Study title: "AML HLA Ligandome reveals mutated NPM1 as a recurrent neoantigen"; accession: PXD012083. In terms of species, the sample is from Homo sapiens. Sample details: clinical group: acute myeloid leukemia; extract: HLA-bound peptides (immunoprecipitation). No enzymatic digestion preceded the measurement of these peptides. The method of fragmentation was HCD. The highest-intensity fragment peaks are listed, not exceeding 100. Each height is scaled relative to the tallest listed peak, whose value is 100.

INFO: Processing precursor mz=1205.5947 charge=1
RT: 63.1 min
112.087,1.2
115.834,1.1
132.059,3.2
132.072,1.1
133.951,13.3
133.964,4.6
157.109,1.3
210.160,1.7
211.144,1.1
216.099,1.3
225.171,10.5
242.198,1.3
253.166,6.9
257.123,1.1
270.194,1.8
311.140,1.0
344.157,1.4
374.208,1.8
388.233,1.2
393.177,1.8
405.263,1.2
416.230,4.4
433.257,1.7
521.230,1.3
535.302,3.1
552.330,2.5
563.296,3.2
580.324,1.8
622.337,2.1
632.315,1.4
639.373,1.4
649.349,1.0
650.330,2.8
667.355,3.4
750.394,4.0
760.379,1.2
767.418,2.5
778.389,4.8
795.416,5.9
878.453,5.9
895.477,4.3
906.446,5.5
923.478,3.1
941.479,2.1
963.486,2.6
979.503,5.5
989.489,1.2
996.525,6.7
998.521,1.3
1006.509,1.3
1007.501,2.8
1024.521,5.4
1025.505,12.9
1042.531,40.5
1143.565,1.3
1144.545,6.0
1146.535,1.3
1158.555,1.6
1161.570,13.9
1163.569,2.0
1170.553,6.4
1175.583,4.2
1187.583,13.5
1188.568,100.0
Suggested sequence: RLYFSQQTY - 99%
Modifications: none
Elemental formula: C56H80N14O16
Mass error: -0.2 ppm
Matched intensity: 52%
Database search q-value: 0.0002
Taxon: Homo sapiens
Observed mass: 1204.587 Da
Order not fixed by the main ion series: R1-L2
Marked peaks: immonium R-17 112.087; int SQ 216.099; a2 242.198; int QQ 257.123; b2 270.194; int YF 311.140; int SQQ 344.157; y3-18 393.177; a3 405.263; b3 433.257; y4-18 521.230; a4 552.330; b4-17 563.296; b4 580.324; b5-18 649.349; b5-17 650.330; b5 667.355; a6 767.418; b6-17 778.389; b6 795.416; a7 895.477; b7-17 906.446; b7 923.478; a8 996.525; b8-18 1006.509; b8-17 1007.501; b8 1024.521; prec-18 1187.583; prec-17 1188.568